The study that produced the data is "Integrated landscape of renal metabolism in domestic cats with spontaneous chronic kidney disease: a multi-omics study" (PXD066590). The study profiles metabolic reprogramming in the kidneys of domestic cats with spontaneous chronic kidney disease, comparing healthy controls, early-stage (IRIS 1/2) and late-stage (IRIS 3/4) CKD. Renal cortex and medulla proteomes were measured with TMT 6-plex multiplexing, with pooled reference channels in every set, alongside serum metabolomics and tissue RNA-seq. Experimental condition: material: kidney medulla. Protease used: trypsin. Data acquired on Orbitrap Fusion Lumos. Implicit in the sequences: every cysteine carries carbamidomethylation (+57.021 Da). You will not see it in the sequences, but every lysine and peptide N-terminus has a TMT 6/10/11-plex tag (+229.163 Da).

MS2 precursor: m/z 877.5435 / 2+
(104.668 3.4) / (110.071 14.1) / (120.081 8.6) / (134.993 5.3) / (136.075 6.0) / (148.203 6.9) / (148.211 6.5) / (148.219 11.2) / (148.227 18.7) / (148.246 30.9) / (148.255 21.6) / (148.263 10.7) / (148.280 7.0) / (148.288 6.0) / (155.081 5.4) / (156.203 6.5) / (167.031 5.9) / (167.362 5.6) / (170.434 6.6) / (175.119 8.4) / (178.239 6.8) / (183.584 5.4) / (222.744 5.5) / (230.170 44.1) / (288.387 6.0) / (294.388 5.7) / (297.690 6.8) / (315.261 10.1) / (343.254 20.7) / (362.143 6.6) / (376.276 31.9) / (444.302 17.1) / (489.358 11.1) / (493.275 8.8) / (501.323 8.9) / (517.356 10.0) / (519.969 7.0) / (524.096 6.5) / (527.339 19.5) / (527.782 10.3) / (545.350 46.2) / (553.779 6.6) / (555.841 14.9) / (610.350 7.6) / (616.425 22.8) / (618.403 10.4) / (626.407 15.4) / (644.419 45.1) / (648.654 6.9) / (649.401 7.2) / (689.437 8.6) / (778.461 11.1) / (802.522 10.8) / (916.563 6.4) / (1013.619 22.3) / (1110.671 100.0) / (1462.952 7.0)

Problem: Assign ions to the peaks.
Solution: 376.276 y1 +K; 489.358 y2 +L; 618.403 y3 +E; 689.437 y4 +A; 802.522 y5 +I; 916.563 y6 +N; 1013.619 y7 +P; 1110.671 y8 +P; 555.841 y8^2; 343.254 b1 +L; 444.302 b2 +T; 545.350 b3 +T; 644.419 b4 +V; 527.339 b3-H2O; 626.407 b4-H2O; 315.261 a1; 517.356 a3; 616.425 a4; 493.275 int. PPNIA; 230.170 tag ion

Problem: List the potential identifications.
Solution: LTTVPPNIAELK
Confidence: 0.99
Not ruled out: nothing close

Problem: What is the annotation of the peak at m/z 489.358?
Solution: The ion observed at m/z 489.358 is y2. It represents the last 2 residues (LK), charge 1+.

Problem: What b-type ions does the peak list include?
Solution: b1, b2, b3 and b4.